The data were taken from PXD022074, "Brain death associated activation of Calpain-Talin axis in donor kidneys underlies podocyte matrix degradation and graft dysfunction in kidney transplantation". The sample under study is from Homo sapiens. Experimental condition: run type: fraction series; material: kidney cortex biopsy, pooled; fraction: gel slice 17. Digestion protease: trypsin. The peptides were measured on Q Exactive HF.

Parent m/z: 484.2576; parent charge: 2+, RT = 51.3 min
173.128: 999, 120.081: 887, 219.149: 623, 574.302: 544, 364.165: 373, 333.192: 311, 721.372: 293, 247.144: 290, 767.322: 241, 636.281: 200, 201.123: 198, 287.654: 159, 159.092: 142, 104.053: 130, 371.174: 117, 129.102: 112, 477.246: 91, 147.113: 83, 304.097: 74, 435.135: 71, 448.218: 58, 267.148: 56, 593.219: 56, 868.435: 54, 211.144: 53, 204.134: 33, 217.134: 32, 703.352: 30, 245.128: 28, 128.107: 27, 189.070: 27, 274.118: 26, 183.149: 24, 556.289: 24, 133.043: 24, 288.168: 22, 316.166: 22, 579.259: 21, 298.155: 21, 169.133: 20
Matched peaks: 120.081: immonium F; 129.102: y1-H2O; 133.043: immonium C(cam); 147.113: y1; 183.149: internal PL-CO; 204.134: y2; 211.144: internal PL; 217.134: internal FP-CO; 219.149: a2; 245.128: internal FP; 247.144: b2; 287.654: y5++; 364.165: y3; 371.174: internal PLC[Carbamidomethyl]; 477.246: y4; 574.302: y5; 721.372: y6; 868.435: y7
First choice: VFFPLC[Carbamidomethyl]GK (99%)
Mods: carbamidomethylation on C6; Molecular formula: C47H70N10O10S; Monoisotopic mass: 966.4997 Da; Precursor mass error: +1.0 ppm; Explained intensity: 58%; Cleavages seen: 7 of 7; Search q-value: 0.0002; Organism: Homo sapiens
Apparently also in the isolation window: SLMGMDWK, 2+, precursor 484.22. Ions: 201.123: b2; 333.192: y2; 448.218: y3; 579.259: y4; 636.281: y5; 767.322: y6